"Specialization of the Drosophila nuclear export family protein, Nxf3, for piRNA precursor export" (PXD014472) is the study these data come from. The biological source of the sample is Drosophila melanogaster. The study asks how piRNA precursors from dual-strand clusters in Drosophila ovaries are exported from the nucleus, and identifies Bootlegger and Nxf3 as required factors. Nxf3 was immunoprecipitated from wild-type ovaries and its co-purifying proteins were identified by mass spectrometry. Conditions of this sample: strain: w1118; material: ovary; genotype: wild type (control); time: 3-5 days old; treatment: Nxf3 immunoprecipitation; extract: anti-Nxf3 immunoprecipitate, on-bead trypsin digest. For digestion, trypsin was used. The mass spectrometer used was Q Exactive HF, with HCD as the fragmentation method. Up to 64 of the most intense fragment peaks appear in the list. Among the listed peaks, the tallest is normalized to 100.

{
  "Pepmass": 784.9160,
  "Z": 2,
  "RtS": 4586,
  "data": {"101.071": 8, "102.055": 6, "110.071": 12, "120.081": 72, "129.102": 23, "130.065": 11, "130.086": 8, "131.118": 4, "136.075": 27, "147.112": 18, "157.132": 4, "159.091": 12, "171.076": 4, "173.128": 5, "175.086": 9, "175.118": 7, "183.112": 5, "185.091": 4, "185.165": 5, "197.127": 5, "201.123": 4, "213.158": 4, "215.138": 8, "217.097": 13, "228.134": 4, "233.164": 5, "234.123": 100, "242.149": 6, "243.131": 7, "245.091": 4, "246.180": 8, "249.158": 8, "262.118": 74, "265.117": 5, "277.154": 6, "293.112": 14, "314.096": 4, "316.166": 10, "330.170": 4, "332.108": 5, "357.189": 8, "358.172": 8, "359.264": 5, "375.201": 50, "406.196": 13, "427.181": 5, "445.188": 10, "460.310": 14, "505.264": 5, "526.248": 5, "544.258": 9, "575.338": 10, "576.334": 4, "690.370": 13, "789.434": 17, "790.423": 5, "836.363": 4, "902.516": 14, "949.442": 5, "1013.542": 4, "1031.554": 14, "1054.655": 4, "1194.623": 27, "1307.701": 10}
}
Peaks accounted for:
ion	m/z
y1 +K	147.112
y2 +V	246.180
y3 +L	359.264
y4 +T	460.310
y5 +D	575.338
y6 +D	690.370
y7 +V	789.434
y8 +L	902.516
y9 +E	1031.554
y10 +Y	1194.623
y11 +I	1307.701
b2 +NF	262.118
b3 +I	375.201
y1-H2O	129.102
y1-NH3	130.086
y9-H2O	1013.542
b2-NH3	245.091
b3-H2O	357.189
b3-NH3	358.172
a2	234.123
int(LV-CO)	185.165
int(TL-H2O)	197.127
int(LV)	213.158
int(TL)	215.138
int(EL)	243.131
int(IY-CO)	249.158
int(YE-CO)	265.117
int(IY)	277.154
int(YE)	293.112
int(DDT-H2O)	314.096
int(DDT)	332.108
int(IYE)	406.196
int(DDTL)	445.188
int(YELV)	505.264
E immonium	102.055
F immonium	120.081
Y immonium	136.075
ID: NFIYELVDDTLVK, probability 0.99
Formula: C73H113N15O23; Calculated monoisotopic mass: 1567.8134 Da; Precursor mass error: +2.6 ppm; Intensity explained: 78%; Backbone bonds with an ion: 11 of 12; Protein match: Large ribosomal subunit protein bL9m (mRpL9, Q9VF89); Stretches of unproven order: N1-F2